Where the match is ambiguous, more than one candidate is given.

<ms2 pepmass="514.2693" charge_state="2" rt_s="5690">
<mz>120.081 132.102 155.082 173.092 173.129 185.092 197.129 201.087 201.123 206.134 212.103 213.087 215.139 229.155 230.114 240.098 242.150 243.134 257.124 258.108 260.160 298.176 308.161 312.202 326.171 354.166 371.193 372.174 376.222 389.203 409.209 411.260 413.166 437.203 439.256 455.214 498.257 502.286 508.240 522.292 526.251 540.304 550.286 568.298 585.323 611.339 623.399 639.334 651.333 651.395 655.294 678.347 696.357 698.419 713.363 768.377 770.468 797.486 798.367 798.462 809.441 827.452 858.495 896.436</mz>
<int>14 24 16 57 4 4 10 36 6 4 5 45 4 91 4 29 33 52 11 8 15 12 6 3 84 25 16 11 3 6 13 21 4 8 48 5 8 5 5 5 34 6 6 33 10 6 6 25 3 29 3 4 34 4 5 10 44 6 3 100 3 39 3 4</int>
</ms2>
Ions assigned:
mz,ion
132.10,y1 +L
260.16,y2 +Q
389.20,y3 +E
502.29,y4 +I
827.45,y7 +PDI
201.09,b2 +AE
413.17,b4 +PD
526.25,b5 +I
639.33,b6 +I
768.38,b7 +E
896.44,b8 +Q
242.15,y2-H2O
243.13,y2-NH3
371.19,y3-H2O
372.17,y3-NH3
809.44,y7-H2O
508.24,b5-H2O
173.09,a2
498.26,a5
611.34,a6
326.17,PDI internal
439.26,PDII internal
455.21,EPDI internal
568.30,PDIIE internal
696.36,PDIIEQ internal
Ranking:
1. AEPDIIEQL, probability 99%
Elemental formula: C45H74N10O17 | Mass error: +0.7 ppm | Explained intensity: 51% | Source protein: Kelch-like protein 7 (KLHL7, Q8IXQ5) | Location: 90-98 | Protein's organism: Homo sapiens | Residues whose order the peaks leave open: A1-E2, P3-D4

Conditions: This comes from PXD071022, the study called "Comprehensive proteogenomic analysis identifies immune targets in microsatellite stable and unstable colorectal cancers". Organism(s): Homo sapiens. The sample: material: primary tumor tissue (colon); clinical group: colorectal adenocarcinoma; extract: HLA class I peptides (W6/32 immunoprecipitation). Protease: none. For these measurements the instrument was Orbitrap Ascend.